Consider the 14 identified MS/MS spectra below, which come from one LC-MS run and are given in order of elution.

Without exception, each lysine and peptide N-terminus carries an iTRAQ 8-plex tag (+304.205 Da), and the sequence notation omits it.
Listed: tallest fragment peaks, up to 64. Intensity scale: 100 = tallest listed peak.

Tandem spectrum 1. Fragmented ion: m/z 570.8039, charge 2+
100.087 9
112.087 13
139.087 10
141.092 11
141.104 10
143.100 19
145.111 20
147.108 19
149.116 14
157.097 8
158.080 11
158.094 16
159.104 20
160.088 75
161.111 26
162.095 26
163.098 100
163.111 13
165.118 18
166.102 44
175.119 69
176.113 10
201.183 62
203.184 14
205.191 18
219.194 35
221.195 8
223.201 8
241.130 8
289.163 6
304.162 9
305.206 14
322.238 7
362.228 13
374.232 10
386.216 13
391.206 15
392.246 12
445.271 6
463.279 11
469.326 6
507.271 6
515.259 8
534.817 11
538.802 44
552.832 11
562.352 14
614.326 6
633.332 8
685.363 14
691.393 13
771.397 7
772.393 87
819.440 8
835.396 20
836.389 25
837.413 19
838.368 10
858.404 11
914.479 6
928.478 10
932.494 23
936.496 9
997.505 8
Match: SAVEQM(ox)R (confidence 90%)
Measured neutral mass: 1139.593 Da
Annotated peaks: 112.087: R-NH3 immonium | 158.094: y1-NH3 | 175.119: y1 | 386.216: y3-CH4SO | 392.246: b1 | 445.271: b2-H2O | 463.279: b2 | 515.259: y4-CH4SO | 538.802: prec-CH4SO++ | 562.352: b3 | 614.326: y5-CH4SO | 685.363: y6-CH4SO | 691.393: b4 | 819.440: b5

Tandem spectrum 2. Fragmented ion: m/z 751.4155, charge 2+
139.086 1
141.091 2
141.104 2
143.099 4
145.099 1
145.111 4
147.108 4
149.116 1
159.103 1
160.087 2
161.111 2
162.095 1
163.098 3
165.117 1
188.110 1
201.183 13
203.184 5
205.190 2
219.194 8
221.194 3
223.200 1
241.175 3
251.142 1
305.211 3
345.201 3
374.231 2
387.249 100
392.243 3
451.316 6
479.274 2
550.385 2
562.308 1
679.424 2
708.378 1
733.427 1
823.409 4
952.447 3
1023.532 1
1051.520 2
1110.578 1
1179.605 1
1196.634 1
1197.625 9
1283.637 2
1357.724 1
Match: SSTQDEVK (confidence 90%)
Measured neutral mass: 1500.816 Da
Annotated peaks: 305.211: tag ion | 392.243: b1 | 451.316: y1 | 479.274: b2 | 550.385: y2 | 562.308: b3-H2O | 679.424: y3 | 708.378: b4 | 823.409: b5 | 952.447: b6 | 1051.520: b7 | 1110.578: y7

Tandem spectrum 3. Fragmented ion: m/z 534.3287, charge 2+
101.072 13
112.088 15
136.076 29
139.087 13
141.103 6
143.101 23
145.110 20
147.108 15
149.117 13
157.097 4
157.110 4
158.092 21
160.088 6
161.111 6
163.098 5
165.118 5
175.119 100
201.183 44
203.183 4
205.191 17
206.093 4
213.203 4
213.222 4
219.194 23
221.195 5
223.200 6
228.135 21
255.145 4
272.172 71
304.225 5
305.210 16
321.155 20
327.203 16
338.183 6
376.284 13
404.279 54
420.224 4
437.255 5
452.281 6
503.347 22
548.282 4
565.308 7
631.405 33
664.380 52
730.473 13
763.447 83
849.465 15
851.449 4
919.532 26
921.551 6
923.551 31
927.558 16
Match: VVGGLYR (confidence 90%)
Measured neutral mass: 1066.643 Da
Annotated peaks: 112.088: R-NH3 immonium | 136.076: Y immonium | 157.110: y1-H2O | 158.092: y1-NH3 | 175.119: y1 | 228.135: internal GGL | 305.210: tag ion | 321.155: y2-NH3 | 327.203: internal VGGL | 338.183: y2 | 376.284: a1 | 404.279: b1 | 503.347: b2 | 548.282: y5-NH3 | 565.308: y5 | 664.380: y6 | 730.473: b5

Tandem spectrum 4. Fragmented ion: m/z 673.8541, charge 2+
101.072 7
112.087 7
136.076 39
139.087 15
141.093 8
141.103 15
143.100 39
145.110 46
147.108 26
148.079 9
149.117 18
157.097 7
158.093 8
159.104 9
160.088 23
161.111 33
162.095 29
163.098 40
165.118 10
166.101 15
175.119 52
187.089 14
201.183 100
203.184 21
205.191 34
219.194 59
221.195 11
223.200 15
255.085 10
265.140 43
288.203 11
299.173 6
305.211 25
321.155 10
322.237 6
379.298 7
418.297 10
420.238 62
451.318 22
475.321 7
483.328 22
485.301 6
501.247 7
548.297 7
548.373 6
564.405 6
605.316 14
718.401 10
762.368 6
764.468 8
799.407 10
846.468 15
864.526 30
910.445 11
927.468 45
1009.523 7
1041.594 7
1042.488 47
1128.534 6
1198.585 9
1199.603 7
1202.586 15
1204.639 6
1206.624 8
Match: DQGLQYYR (confidence 99%)
Measured neutral mass: 1345.694 Da
Annotated peaks: 101.072: Q immonium | 112.087: R-NH3 immonium | 136.076: Y immonium | 158.093: y1-NH3 | 175.119: y1 | 299.173: internal QGL | 305.211: tag ion | 321.155: y2-NH3 | 420.238: b1 | 501.247: y3 | 548.297: b2 | 605.316: b3 | 718.401: b4 | 799.407: y6 | 846.468: b5 | 910.445: y7-NH3 | 927.468: y7 | 1009.523: b6

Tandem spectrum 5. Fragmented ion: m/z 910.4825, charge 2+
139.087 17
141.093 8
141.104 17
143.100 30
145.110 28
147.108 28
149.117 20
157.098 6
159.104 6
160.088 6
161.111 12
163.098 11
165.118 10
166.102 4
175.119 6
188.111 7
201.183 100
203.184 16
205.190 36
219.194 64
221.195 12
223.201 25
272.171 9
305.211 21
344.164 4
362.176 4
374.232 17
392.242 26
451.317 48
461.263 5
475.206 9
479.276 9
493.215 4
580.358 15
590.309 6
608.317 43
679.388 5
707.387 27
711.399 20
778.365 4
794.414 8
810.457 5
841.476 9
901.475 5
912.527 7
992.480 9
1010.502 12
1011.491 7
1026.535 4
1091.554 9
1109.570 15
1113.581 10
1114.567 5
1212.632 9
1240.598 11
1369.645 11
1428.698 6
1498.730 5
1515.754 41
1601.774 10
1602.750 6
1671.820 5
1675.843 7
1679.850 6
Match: SSEVSDTVMEK (confidence 99%)
Measured neutral mass: 1818.950 Da
Annotated peaks: 305.211: tag ion | 392.242: b1 | 451.317: y1 | 461.263: b2-H2O | 479.276: b2 | 580.358: y2 | 590.309: b3-H2O | 608.317: b3 | 679.388: a4 | 707.387: b4 | 711.399: y3 | 794.414: b5 | 810.457: y4 | 901.475: prec-H2O++ | 992.480: b7-H2O | 1010.502: b7 | 1026.535: y6 | 1091.554: b8-H2O | 1109.570: b8 | 1113.581: y7 | 1212.632: y8 | 1240.598: b9 | 1369.645: b10 | 1428.698: y10

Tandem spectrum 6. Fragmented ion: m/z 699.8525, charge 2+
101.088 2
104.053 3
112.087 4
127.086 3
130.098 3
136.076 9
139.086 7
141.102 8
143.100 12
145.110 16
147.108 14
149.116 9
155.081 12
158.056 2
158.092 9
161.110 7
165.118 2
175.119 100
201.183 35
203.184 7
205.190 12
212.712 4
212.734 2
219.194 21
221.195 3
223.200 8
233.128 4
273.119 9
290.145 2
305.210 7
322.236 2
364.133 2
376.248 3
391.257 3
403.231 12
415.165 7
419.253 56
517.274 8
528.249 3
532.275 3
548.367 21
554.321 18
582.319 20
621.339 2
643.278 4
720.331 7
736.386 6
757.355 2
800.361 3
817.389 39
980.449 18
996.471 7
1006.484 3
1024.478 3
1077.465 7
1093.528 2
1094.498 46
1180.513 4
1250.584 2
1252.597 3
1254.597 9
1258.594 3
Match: NYPGMELDR (confidence 99%)
Measured neutral mass: 1397.690 Da
Annotated peaks: 104.053: M immonium | 112.087: R-NH3 immonium | 127.086: internal PG-CO | 136.076: Y immonium | 155.081: internal PG | 158.092: y1-NH3 | 175.119: y1 | 273.119: y2-NH3 | 290.145: y2 | 305.210: tag ion | 391.257: a1 | 403.231: y3 | 415.165: internal PGME | 419.253: b1 | 528.249: internal PGMEL | 532.275: y4 | 554.321: a2 | 582.319: b2 | 643.278: internal PGMELD | 720.331: y6 | 736.386: b4 | 800.361: y7-NH3 | 817.389: y7 | 980.449: y8 | 996.471: b6

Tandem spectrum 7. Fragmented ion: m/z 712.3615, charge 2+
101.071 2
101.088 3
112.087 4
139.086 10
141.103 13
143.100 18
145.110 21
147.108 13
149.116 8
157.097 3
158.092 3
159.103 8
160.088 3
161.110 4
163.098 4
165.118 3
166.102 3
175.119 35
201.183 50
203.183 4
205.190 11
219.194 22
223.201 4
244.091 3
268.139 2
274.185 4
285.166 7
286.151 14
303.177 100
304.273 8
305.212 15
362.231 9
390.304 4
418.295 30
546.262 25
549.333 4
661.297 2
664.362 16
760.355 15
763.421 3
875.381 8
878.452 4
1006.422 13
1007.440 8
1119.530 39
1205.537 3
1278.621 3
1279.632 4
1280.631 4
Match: LMDVDQDQR (confidence 99%)
Measured neutral mass: 1422.708 Da
Annotated peaks: 101.071: Q immonium | 112.087: R-NH3 immonium | 158.092: y1-NH3 | 175.119: y1 | 244.091: internal DQ | 285.166: y2-H2O | 286.151: y2-NH3 | 303.177: y2 | 305.212: tag ion | 390.304: a1 | 418.295: b1 | 546.262: y4 | 549.333: b2 | 661.297: y5 | 664.362: b3 | 760.355: y6 | 763.421: b4 | 875.381: y7 | 878.452: b5 | 1006.422: y8

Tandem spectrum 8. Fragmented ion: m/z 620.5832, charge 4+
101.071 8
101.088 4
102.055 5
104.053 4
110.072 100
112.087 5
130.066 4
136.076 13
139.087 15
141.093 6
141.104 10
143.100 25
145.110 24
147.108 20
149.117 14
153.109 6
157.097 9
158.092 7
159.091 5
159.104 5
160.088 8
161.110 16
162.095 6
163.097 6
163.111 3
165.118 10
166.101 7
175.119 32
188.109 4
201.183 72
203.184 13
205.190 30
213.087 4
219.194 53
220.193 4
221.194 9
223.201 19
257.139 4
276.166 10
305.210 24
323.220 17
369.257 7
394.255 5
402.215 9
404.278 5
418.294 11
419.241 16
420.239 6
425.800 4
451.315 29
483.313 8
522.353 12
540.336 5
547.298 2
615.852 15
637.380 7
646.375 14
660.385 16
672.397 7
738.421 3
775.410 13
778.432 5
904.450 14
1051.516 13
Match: KIDNPDHFEDLQPFR (confidence 99%)
Measured neutral mass: 2478.304 Da
Annotated peaks: 101.071: Q immonium | 102.055: E immonium | 110.072: H immonium | 112.087: R-NH3 immonium | 158.092: y1-NH3 | 175.119: y1 | 305.210: tag ion | 369.257: b1++ | 402.215: y3-NH3 | 419.241: y3 | 425.800: b2++ | 483.313: b3++ | 540.336: b4++ | 547.298: y4 | 637.380: b6-H2O++ | 646.375: b6++ | 660.385: y5 | 775.410: y6 | 904.450: y7 | 1051.516: y8

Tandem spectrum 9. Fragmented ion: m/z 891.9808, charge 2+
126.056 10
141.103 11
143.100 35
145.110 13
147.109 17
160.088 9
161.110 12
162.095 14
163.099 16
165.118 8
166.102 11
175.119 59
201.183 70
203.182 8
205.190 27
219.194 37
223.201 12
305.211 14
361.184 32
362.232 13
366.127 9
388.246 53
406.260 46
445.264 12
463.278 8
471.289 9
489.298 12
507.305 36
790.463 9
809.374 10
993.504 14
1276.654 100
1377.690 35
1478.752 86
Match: TTPSVIAFTAEGER (confidence 90%)
Measured neutral mass: 1781.947 Da
Annotated peaks: 175.119: y1 | 305.211: tag ion | 361.184: y3 | 406.260: b1 | 489.298: b2-H2O | 507.305: b2 | 790.463: b5 | 809.374: y7 | 993.504: y9 | 1276.654: y12 | 1377.690: y13

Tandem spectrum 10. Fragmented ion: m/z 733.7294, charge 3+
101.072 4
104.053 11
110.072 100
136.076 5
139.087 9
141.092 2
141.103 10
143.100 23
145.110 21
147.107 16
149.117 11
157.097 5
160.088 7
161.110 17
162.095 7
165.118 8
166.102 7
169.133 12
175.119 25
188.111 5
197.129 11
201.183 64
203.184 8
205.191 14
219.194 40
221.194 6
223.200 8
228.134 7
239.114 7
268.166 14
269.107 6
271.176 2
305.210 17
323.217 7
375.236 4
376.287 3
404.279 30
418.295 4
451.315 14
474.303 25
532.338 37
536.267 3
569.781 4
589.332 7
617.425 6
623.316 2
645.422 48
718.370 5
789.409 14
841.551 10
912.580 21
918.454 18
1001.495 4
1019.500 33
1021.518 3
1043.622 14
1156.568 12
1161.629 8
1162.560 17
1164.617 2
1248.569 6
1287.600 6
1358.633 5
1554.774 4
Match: VQLPVAMHTEAEDVSLR (confidence 99%)
Measured neutral mass: 2198.166 Da
Annotated peaks: 101.072: Q immonium | 104.053: M immonium | 110.072: H immonium | 169.133: internal PV-CO | 175.119: y1 | 197.129: internal PV | 239.114: internal HT | 268.166: internal PVA | 269.107: internal MH | 271.176: y2-NH3 | 375.236: y3 | 376.287: a1 | 404.279: b1 | 474.303: y4 | 532.338: b2 | 536.267: internal PVAMH | 569.781: y10-H2O++ | 589.332: y5 | 617.425: a3 | 645.422: b3 | 718.370: y6 | 789.409: y7 | 841.551: b5 | 912.580: b6 | 918.454: y8 | 1001.495: y9-H2O | 1019.500: y9 | 1043.622: b7 | 1156.568: y10 | 1287.600: y11 | 1358.633: y12 | 1554.774: y14

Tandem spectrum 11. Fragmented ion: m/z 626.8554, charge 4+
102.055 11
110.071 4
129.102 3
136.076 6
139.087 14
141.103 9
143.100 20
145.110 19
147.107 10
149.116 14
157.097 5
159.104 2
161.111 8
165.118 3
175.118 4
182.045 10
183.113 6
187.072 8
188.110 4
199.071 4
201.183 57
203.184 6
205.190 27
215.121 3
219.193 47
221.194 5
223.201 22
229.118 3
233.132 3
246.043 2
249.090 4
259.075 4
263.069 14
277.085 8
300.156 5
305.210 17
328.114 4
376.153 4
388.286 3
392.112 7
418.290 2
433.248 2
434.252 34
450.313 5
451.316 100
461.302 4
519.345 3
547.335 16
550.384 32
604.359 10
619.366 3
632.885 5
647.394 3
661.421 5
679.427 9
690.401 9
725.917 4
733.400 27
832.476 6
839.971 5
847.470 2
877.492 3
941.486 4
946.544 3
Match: ELGEVKDALDM(ox)EVK (confidence 99%)
Measured neutral mass: 2503.392 Da
Annotated peaks: 102.055: E immonium | 300.156: internal LGE | 305.210: tag ion | 376.153: internal LDM(ox) | 392.112: internal DM(ox)E | 434.252: b1 | 451.316: y1 | 519.345: a2 | 547.335: b2 | 550.384: y2 | 604.359: b3 | 619.366: internal KDA | 632.885: b6++ | 661.421: y3-H2O | 679.427: y3 | 690.401: b7++ | 725.917: b8++ | 733.400: b4 | 832.476: b5 | 839.971: b10++ | 877.492: y10-H2O++ | 941.486: y5

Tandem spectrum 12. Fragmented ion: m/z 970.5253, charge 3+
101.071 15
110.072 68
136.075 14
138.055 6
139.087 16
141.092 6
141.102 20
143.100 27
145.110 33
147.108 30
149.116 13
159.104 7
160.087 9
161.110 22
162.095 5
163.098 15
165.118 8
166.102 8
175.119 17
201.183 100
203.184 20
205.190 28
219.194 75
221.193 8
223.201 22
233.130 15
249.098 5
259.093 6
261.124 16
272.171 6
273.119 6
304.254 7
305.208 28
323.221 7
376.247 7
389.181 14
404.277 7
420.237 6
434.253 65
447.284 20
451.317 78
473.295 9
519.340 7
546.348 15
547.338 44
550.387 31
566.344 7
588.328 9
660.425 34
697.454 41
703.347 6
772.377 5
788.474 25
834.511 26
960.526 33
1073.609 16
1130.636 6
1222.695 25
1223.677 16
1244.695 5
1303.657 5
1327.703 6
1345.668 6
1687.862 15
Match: EILQGDLGNTVQDPYQHFVK (confidence 99%)
Measured neutral mass: 2908.554 Da
Annotated peaks: 101.071: Q immonium | 110.072: H immonium | 136.075: Y immonium | 233.130: internal PY-CO | 261.124: internal PY | 273.119: internal GNT | 389.181: internal PYQ | 434.253: b1 | 451.317: y1 | 519.340: a2 | 547.338: b2 | 550.387: y2 | 660.425: b3 | 697.454: y3 | 772.377: internal PYQHFV | 788.474: b4 | 834.511: y4 | 960.526: b6 | 1073.609: b7 | 1130.636: b8 | 1222.695: y7 | 1244.695: b9 | 1327.703: b10-H2O | 1687.862: b13

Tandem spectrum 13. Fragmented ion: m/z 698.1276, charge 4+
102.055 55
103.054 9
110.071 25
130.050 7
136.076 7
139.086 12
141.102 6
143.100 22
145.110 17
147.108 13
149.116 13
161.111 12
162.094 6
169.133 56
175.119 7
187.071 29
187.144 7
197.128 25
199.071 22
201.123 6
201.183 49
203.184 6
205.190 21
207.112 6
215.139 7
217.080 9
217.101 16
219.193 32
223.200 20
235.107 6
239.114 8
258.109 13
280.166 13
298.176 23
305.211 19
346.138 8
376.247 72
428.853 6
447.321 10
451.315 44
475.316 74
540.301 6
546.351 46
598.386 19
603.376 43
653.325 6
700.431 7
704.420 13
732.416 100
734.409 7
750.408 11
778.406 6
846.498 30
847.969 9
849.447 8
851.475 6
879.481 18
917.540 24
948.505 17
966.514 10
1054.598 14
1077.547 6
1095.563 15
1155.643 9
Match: AVAGEFSEPVTLETHAFTFK (confidence 99%)
Measured neutral mass: 2788.481 Da
Annotated peaks: 102.055: E immonium | 110.071: H immonium | 169.133: internal PV-CO | 187.071: internal GE | 187.144: internal TL-CO | 197.128: internal PV | 199.071: internal SE-H2O | 201.123: internal VT | 207.112: internal FS-CO | 215.139: internal TL | 217.080: internal SE | 235.107: internal FS | 239.114: internal TH | 258.109: internal AGE | 280.166: internal PVT-H2O | 298.176: internal PVT | 305.211: tag ion | 376.247: b1 | 447.321: a2 | 451.315: y1 | 475.316: b2 | 540.301: internal PVTLE | 546.351: b3 | 598.386: y2 | 603.376: b4 | 704.420: a5 | 732.416: b5 | 846.498: y4 | 847.969: y12++ | 879.481: b6 | 917.540: y5 | 948.505: b7-H2O | 966.514: b7 | 1054.598: y6 | 1077.547: b8-H2O | 1095.563: b8 | 1155.643: y7

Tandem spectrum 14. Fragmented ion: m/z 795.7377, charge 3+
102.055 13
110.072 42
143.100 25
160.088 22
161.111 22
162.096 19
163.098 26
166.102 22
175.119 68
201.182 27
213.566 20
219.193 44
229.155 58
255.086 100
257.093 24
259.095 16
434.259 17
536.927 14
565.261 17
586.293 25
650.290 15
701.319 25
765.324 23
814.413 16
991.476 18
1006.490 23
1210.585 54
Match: ELGEESGFGLALIDAGEAM(ox)R (confidence 90%)
Measured neutral mass: 2384.191 Da
Annotated peaks: 102.055: E immonium | 175.119: y1 | 434.259: b1 | 586.293: y6-CH4SO | 650.290: y6 | 701.319: y7-CH4SO | 765.324: y7 | 991.476: y9 | 1006.490: b7 | 1210.585: b9

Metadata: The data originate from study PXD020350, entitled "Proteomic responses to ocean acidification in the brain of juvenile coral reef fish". The sample was obtained from Acanthochromis polyacanthus. Whole brain proteins from AllPrep flow-through, acetone precipitated, urea lysis, trypsin digestion, Sep-Pak desalting, iTRAQ 8-plex labelling of pooled samples, SCX fractionation into 15 fractions, nanoLC-MS/MS on Q Exactive HF, positive mode, top-10 HCD, three technical replicates. Experimental condition: material: whole brain; time: juvenile, 5 weeks old; extract: protein, tryptic peptides, SCX fractionated; mixed channels: control and elevated CO2 (short-term, long-term, inter-generational) for sensitive and tolerant parental phenotypes. Proteins were cut into peptides with trypsin. For these measurements the instrument was Q Exactive HF.